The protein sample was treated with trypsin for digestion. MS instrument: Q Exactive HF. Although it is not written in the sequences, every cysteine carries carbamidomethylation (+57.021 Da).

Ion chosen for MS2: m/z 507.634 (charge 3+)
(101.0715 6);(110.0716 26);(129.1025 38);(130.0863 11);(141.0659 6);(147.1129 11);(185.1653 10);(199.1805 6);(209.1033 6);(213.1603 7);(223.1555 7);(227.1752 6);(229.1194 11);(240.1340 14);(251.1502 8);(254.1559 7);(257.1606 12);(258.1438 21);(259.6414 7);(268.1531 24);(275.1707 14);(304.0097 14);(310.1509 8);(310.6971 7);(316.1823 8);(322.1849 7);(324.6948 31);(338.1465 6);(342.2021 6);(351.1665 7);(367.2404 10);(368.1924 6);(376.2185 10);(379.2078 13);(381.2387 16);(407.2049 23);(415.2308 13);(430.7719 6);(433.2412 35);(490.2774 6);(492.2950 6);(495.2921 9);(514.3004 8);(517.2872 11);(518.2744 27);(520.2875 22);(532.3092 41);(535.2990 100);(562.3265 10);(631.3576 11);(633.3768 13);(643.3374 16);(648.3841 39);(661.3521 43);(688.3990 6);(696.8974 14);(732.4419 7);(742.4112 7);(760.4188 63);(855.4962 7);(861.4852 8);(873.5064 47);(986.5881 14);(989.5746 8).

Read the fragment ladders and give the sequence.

The neutral mass of the precursor (m/z 507.634, 3+) is 1519.880 Da.

From the C-terminus, the y series, with water plus one proton (19.018) as its origin:
y1 147.1129: +128.0951 = K
y2 275.1707: +128.0578 = Q
y3 376.2185: +101.0478 = T
y4 433.2412: +57.0227 = G
y5 532.3092: +99.0680 = V
y6 661.3521: +129.0429 = E
y7 760.4188: +99.0667 = V
y8 873.5064: +113.0876 = L/I
y9 986.5881: +113.0817 = L/I
From the last y ion up to MH+: 534.30 = a gap (residues unknown)

The b series goes from the N-terminus, and its starting value is a proton (1.007):
b? 535.2990: +534.2917 = a gap (residues unknown)
b? 648.3841: +113.0851 = L/I
b? 989.5746: +341.1905 = a gap (residues unknown)

Together the steps give (534.2917 Da)LLVEVGTQK, with each open stretch written as its mass. I and L are not distinguished.

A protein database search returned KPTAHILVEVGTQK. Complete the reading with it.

534.2917 Da is KPTAH, whose residues add up to 534.291.
The peptide's calculated mass is 1519.872 Da.

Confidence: 99%
Ions assigned: imm. Q at 101.0715 | imm. H at 110.0716 | y(1)-H2O at 129.1025 | y(1)-NH3 at 130.0863 | y(1) at 147.1129 | internal LV-CO at 185.1653 | internal IL-CO at 199.1805 | internal AH at 209.1033 | internal LV at 213.1603 | internal HI-CO at 223.1555 | internal IL at 227.1752 | internal VE at 229.1194 | internal HI at 251.1502 | y(2)-H2O at 257.1606 | y(2)-NH3 at 258.1438 | b(5)-NH3^2 at 259.6414 | b(5)^2 at 268.1531 | y(2) at 275.1707 | internal TAH at 310.1509 | b(6)-NH3^2 at 316.1823 | internal AHI at 322.1849 | b(6)^2 at 324.6948 | internal LVE at 342.2021 | y(3) at 376.2185 | b(7)^2 at 381.2387 | internal PTAH at 407.2049 | y(4)-H2O at 415.2308 | b(8)^2 at 430.7719 | y(4) at 433.2412 | b(9)^2 at 495.2921 | y(5)-H2O at 514.3004 | b(5)-H2O at 517.2872 | b(5)-NH3 at 518.2744 | internal PTAHI at 520.2875 | y(5) at 532.3092 | b(5) at 535.2990 | y(10)^2 at 562.3265 | b(6)-NH3 at 631.3576 | internal PTAHIL at 633.3768 | y(6)-H2O at 643.3374 | b(6) at 648.3841 | y(6) at 661.3521 | y(13)^2 at 696.8974 | y(7)-H2O at 742.4112 | y(7) at 760.4188 | y(8)-H2O at 855.4962 | y(8) at 873.5064 | y(9) at 986.5881 | b(9) at 989.5746